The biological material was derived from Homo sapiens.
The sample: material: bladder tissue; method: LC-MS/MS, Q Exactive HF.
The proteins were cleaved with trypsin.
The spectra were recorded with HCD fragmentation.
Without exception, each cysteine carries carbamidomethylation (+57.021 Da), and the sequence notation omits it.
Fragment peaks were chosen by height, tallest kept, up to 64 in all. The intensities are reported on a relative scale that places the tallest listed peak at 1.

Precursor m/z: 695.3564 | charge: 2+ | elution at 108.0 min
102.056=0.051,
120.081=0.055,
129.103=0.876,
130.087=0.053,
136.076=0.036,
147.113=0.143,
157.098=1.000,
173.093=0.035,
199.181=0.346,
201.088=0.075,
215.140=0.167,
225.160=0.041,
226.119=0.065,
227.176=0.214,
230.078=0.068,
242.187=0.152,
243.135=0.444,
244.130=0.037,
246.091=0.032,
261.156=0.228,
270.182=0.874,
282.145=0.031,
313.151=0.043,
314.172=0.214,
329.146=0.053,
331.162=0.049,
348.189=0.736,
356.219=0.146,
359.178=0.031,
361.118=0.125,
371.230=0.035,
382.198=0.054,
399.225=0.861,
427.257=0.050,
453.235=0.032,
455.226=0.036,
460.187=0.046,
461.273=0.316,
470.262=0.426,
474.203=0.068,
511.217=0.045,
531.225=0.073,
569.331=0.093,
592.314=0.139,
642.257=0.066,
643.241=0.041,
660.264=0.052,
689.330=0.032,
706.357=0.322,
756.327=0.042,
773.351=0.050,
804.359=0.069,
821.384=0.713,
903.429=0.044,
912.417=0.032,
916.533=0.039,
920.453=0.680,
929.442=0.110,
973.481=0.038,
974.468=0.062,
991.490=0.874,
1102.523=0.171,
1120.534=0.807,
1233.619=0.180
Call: (carb)-LIEAVDNMLSNK (confidence 0.99)
Modifications: carbamylation on the N-terminus
Elemental formula: C58H100N16O21S
Precursor error: +0.9 ppm
Taxon: Homo sapiens
Neutral mass: 1388.698 Da
Residues whose order the peaks leave open: none
Peak labels: 102.056 (imm(E)); 129.103 (a1); 130.087 (y1-NH3); 147.113 (y1); 157.098 (b1); 173.093 (EA-CO internal); 201.088 (EA internal); 215.140 (IE-CO internal); 230.078 (DN internal); 242.187 (a2); 243.135 (IE internal); 244.130 (y2-NH3); 246.091 (NM internal); 261.156 (y2); 270.182 (b2); 314.172 (IEA internal); 329.146 (VDN internal); 331.162 (y3-NH3); 348.189 (y3); 359.178 (NML internal); 361.118 (DNM internal); 371.230 (a3); 399.225 (b3); 460.187 (VDNM internal); 461.273 (y4); 470.262 (b4); 474.203 (DNML internal); 569.331 (b5); 592.314 (y5); 689.330 (y6-NH3); 706.357 (y6); 804.359 (y7-NH3); 821.384 (y7); 903.429 (y8-NH3); 912.417 (b8-NH3); 920.453 (y8); 929.442 (b8); 973.481 (y9-H2O); 974.468 (y9-NH3); 991.490 (y9); 1102.523 (y10-H2O); 1120.534 (y10); 1233.619 (y11)